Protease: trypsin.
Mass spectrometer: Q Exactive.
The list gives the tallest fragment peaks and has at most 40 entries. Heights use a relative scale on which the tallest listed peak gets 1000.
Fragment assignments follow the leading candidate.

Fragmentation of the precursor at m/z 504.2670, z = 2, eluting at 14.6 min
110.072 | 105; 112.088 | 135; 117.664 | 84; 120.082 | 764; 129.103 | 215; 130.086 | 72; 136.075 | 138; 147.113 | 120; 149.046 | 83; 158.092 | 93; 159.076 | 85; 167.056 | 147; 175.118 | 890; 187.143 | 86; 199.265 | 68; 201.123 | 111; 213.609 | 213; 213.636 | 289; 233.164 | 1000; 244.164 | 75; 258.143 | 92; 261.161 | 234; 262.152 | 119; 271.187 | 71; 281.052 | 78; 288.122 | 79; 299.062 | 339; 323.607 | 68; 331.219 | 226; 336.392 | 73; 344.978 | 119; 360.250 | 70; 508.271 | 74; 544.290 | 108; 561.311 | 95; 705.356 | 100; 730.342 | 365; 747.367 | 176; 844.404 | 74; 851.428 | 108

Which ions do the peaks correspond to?
175.118: y1
331.219: y2
561.311: y4
747.367: y6
261.161: b2
158.092: y1-NH3
544.290: y4-NH3
730.342: y6-NH3
233.164: a2
112.088: R-NH3 immonium
120.082: F immonium

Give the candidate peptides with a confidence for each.
FIADTERR
Match probability: 0.95
Other contenders: none in contention

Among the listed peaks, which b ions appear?
b2.

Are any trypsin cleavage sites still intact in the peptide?
1 missed: after R7.